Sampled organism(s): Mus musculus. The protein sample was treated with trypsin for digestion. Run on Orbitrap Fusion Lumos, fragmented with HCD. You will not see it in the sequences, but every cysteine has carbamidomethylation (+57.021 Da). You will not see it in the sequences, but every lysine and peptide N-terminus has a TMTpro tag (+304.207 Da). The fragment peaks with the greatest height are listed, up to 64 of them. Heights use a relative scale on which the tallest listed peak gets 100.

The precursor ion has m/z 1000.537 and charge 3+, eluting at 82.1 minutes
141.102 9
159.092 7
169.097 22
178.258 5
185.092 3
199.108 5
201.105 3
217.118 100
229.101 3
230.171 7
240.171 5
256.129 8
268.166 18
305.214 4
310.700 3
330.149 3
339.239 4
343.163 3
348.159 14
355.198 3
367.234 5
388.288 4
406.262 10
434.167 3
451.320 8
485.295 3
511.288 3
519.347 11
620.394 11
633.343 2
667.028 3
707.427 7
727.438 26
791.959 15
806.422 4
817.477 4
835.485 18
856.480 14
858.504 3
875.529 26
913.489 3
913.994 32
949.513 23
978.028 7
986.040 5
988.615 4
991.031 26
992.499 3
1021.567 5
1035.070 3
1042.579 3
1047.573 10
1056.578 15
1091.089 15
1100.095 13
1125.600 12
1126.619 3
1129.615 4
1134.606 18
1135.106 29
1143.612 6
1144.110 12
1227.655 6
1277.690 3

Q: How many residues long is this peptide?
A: A total of 22 residues.

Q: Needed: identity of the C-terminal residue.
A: That is threonine (T).

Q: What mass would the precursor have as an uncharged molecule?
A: It comes to 2998.589 Da, via (m/z − 1.00728) × 3.

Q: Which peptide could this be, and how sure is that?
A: TITSQWKEEDATLSSPAVVMPT
Est. probability: 99%

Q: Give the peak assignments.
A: 141.102 (int PA-CO); 159.092 (immonium W); 169.097 (int PA); 185.092 (int SP); 199.108 (y2-H2O); 201.105 (int MP-CO); 217.118 (y2); 229.101 (int MP); 256.129 (int SPA); 268.166 (int PAV); 305.214 (cleaved tag); 330.149 (y3-H2O); 343.163 (int SSPA); 348.159 (y3); 355.198 (int SPAV); 367.234 (int PAVV); 406.262 (b1); 519.347 (b2); 620.394 (b3); 707.427 (b4); 727.438 (b7²⁺); 791.959 (b8²⁺); 806.422 (int KEED); 817.477 (b5-H2O); 835.485 (b5); 856.480 (b9²⁺); 913.994 (b10²⁺); 949.513 (b11²⁺); 991.031 (b12-H2O²⁺); 1021.567 (b6); 1047.573 (b13-H2O²⁺); 1056.578 (b13²⁺); 1091.089 (b14-H2O²⁺); 1100.095 (b14²⁺); 1134.606 (b15-H2O²⁺); 1135.106 (b15-NH3²⁺); 1143.612 (b15²⁺); 1144.110 (b15²⁺ 13C); 1227.655 (b17²⁺)